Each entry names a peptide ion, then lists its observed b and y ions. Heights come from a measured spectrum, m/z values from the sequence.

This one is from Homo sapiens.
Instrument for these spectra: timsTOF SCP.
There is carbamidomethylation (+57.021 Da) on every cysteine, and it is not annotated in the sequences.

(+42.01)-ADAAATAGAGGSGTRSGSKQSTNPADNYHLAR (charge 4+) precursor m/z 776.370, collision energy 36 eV
{229.082, 474} [b(2)+]
{300.119, 1000} [b(3)+]
{371.156, 839} [b(4)+]
{442.193, 401} [b(5)+]
{496.299, 401} [y(4)+]
{528.765, 540} [y(9)++]
{543.241, 314} [b(6)+]
{585.786, 474} [y(10)++]
{743.855, 445} [y(13)++]
{773.405, 255} [y(6)+]
{888.432, 263} [y(7)+]
{1344.614, 139} [b(16)+]

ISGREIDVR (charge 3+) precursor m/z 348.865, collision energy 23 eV
{274.187, 1000} [y(2)+]
{386.203, 191} [b(7)++]
{389.214, 487} [y(3)+]
{394.225, 931} [y(6)++]
{422.735, 722} [y(7)++]
{466.251, 800} [y(8)++]
{502.298, 252} [y(4)+]
{543.289, 356} [b(5)+]
{631.341, 261} [y(5)+]
{656.373, 591} [b(6)+]

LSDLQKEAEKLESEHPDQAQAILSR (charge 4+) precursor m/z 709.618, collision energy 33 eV
{201.123, 681} [b(2)+]
{262.151, 672} [y(2)+]
{316.150, 420} [b(3)+]
{344.211, 580} [y(6)++]
{375.235, 588} [y(3)+]
{379.730, 1000} [y(7)++]
{429.234, 386} [b(4)+]
{488.319, 101} [y(4)+]
{501.272, 193} [y(9)++]
{549.799, 857} [y(10)++]
{557.293, 370} [b(5)+]
{559.356, 916} [y(5)+]
{618.328, 496} [y(11)++]
{628.348, 277} [b(11)++]
{682.849, 538} [y(12)++]
{687.415, 748} [y(6)+]
{726.365, 521} [y(13)++]
{758.452, 395} [y(7)+]
{790.887, 681} [y(14)++]
{814.430, 471} [b(7)+]
{847.429, 605} [y(15)++]
{869.436, 168} [b(15)++]
{886.510, 353} [y(8)+]
{975.998, 471} [y(17)++]
{1001.537, 555} [y(9)+]
{1011.516, 445} [y(18)++]
{1014.510, 260} [b(9)+]
{1098.590, 378} [y(10)+]

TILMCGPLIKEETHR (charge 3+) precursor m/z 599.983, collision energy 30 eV
{336.159, 328} [y(5)++]
{413.226, 813} [y(3)+]
{456.749, 891} [y(7)++]
{542.268, 922} [y(4)+]
{561.817, 1000} [y(9)++]
{590.328, 813} [y(10)++]
{670.343, 703} [y(11)++]
{671.311, 641} [y(5)+]
{735.863, 984} [y(12)++]
{792.405, 735} [y(13)++]
{799.406, 610} [y(6)+]
{912.490, 688} [y(7)+]
{1025.574, 469} [y(8)+]